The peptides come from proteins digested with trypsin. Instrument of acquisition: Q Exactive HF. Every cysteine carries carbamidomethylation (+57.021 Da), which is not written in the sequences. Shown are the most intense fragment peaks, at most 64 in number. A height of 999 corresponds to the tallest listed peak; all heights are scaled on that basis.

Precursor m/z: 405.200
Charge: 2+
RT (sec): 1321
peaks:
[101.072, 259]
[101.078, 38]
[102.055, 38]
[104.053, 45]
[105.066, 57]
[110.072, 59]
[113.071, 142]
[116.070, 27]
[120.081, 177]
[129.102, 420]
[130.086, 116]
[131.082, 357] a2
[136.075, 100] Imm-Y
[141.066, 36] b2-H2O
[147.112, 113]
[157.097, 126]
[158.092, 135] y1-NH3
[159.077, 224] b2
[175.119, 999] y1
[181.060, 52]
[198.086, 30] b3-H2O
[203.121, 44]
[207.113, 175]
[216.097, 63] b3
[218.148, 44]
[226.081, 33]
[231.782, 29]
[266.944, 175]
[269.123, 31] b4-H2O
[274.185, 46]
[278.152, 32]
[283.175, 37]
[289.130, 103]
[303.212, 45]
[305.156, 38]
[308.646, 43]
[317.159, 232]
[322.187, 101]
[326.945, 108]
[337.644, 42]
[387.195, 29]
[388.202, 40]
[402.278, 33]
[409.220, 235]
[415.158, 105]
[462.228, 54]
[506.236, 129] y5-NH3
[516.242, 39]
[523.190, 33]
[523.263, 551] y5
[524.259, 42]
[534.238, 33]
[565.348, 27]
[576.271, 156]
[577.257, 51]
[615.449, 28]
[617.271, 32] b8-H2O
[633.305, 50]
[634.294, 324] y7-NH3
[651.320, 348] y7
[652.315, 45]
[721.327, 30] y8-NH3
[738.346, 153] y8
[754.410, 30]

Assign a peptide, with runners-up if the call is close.
ASGAGAGYR (0.95)

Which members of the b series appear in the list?
b2 and b3.

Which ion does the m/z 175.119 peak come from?
Peak at m/z 175.119, assigned y1: the last residue (R), charge 1+.